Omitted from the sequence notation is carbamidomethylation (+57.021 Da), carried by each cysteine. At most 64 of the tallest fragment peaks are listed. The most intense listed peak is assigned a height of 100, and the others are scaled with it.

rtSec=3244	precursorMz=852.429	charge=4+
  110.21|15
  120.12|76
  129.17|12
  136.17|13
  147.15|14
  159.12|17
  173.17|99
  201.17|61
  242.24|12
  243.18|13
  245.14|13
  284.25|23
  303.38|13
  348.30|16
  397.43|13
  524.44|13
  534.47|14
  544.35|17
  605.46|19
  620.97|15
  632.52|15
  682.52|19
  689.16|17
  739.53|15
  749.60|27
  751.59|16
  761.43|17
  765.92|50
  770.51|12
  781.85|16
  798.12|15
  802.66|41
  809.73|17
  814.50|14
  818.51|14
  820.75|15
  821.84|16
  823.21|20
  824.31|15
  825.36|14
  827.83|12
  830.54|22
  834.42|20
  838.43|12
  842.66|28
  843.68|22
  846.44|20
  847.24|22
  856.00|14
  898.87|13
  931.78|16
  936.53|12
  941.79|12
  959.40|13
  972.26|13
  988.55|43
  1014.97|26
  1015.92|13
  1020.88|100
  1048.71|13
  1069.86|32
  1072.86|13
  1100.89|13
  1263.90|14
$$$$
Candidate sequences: {"SIFPGLFEIHQGNFQEWITDTQNVAHLHK": "99%"}
Modified residues: none
Molecular formula: C157H228N42O44
Calculated monoisotopic mass: 3405.6895 Da
Share of listed intensity explained: 50%
Residues whose order the peaks leave open: S1-I2, G5-L6, F7-Q15, E16-W17, T19-D20, T21-Q22, N23-V24
What each peak is:
110.21  Imm-H
120.12  Imm-F
129.17  y1-H2O
147.15  y1
159.12  Imm-W
173.17  a2
201.17  b2
284.25  y2
303.38  y5++
348.30  b3
397.43  y3
524.44  y9++
534.47  y4
605.46  y5
632.52  y11++
689.16  y12++
818.51  y7
846.44  y14++
931.78  y23+++
988.55  y25+++
1020.88  y26+++
1069.86  y18++ or y27+++
1072.86  b18++
1263.90  y11

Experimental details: Conditions of this sample: run type: standard; material: synthetic tryptic peptide pool. Recorded with HCD fragmentation (instrument: Orbitrap Fusion ETD). Fragment tolerance: 0.5 m/z. Source: synthetic peptides.